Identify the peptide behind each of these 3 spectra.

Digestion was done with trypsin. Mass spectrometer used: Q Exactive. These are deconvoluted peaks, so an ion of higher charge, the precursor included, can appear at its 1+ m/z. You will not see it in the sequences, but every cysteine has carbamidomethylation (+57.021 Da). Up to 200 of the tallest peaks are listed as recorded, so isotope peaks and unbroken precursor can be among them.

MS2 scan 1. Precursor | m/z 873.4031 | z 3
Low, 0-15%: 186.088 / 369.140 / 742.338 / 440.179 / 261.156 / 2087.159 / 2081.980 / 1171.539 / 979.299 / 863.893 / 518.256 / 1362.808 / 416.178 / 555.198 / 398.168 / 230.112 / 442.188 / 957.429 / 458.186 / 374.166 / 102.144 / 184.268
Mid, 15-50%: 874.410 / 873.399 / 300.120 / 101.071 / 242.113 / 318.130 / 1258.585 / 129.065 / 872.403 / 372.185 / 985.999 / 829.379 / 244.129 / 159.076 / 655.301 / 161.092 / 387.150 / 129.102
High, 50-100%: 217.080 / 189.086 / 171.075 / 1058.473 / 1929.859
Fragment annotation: 261.156 is y(2), 518.256 is y(4), 655.301 is y(5), 742.338 is y(6), 829.379 is y(7), 957.429 is y(8), 1058.473 is y(9), 1171.539 is y(10), 1258.585 is y(11), 1929.859 is y(17), 217.080 is b(2), 318.130 is b(3), 129.102 is y(1)-H2O, 244.129 is y(2)-NH3, 372.185 is y(3)-H2O, 863.893 is y(15)-NH3++, 300.120 is b(3)-H2O, 387.150 is b(4)-H2O, 458.186 is b(5)-H2O, 189.086 is a(2), 873.399 is precursor+++, 159.076 is int. SA, 186.088 is int. AN, 230.112 is int. QT, 374.166 is int. TSAN, 101.071 is Imm-Q
Top hit: TDTSANVADQTQQSITQSSHQENK (fairly confident, 90%)

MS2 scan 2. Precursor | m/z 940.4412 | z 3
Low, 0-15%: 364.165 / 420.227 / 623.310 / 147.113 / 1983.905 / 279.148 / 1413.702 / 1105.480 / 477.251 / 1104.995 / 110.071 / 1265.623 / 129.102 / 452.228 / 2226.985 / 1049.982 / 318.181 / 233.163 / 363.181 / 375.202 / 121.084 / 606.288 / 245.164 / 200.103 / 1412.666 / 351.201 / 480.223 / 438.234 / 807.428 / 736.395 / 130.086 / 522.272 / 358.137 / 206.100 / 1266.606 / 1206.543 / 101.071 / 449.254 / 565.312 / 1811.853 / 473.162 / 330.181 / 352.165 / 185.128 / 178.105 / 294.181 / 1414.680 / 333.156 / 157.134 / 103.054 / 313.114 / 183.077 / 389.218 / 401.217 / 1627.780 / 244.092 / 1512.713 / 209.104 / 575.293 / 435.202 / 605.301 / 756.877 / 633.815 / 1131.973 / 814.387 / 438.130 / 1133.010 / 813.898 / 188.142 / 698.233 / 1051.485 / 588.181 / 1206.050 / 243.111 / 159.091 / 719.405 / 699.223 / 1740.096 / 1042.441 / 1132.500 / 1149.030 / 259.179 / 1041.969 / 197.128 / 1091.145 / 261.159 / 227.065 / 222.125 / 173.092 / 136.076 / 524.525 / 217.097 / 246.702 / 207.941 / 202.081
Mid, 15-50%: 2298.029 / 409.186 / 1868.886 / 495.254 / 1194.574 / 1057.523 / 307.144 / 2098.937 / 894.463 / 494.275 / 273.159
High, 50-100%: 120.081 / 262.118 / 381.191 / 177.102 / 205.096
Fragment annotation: 147.113 is y(1), 294.181 is y(2), 351.201 is y(3), 438.234 is y(4), 495.254 is y(5), 623.310 is y(6), 736.395 is y(7), 807.428 is y(8), 894.463 is y(9), 1057.523 is y(10), 1194.574 is y(11), 1265.623 is y(12), 813.898 is y(15)++, 1811.853 is y(17), 1868.886 is y(18), 1149.030 is y(22)++, 205.096 is b(2), 262.118 is b(3), 409.186 is b(4), 522.272 is b(5), 1041.969 is b(20)++, 129.102 is y(1)-H2O, 130.086 is y(1)-NH3, 420.227 is y(4)-H2O, 605.301 is y(6)-H2O, 606.288 is y(6)-NH3, 1104.995 is y(21)-NH3++, 575.293 is b(6)-H2O, 177.102 is a(2), 381.191 is a(4), 494.275 is a(5), 157.134 is int. IA-CO, 185.128 is int. IA, 200.103 is int. AQ, 202.081 is int. GSG, 209.104 is int. AH, 233.163 is int. FI-CO, 244.092 is int. QD, 261.159 is int. FI, 318.181 is int. GFI, 352.165 is int. FGF, 358.137 is int. QDN, 389.218 is int. GFIA, 101.071 is Imm-Q, 110.071 is Imm-H, 120.081 is Imm-F, 136.076 is Imm-Y, 121.084 is Imm-F isotope, 178.105 is a(2) isotope, 206.100 is b(2) isotope
Top hit: GFGFIAQDNGGQDVFAHYSAIQGSGFK selected as M+1 (fairly confident, 90%)

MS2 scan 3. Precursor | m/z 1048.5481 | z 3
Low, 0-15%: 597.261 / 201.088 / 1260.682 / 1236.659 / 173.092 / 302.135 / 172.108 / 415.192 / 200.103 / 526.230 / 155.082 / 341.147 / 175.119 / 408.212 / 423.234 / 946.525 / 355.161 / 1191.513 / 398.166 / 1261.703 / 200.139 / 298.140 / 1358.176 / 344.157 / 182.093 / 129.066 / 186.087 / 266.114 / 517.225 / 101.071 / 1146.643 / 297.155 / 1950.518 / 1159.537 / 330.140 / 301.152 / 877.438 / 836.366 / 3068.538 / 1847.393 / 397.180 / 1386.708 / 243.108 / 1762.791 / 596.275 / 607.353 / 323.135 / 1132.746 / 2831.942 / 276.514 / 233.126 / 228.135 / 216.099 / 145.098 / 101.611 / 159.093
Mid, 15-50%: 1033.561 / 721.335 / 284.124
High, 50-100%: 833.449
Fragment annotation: 175.119 is y(1), 423.234 is y(3), 607.353 is y(5), 833.449 is y(7), 946.525 is y(8), 1033.561 is y(9), 1146.643 is y(10), 1260.682 is y(11), 201.088 is b(2), 302.135 is b(3), 517.225 is b(6), 284.124 is b(3)-H2O, 355.161 is b(4)-H2O, 877.438 is b(18)-NH3++, 173.092 is a(2), 101.071 is int. AG-CO, 129.066 is int. AG, 200.139 is int. NI-CO, 216.099 is int. TN, 228.135 is int. NI, 298.140 is int. PEA, 301.152 is int. GSGV, 330.140 is int. TNN
Top hit: AETAGSGVTVTRDPVTNNINLSIPEAITFR (fairly confident, 90%)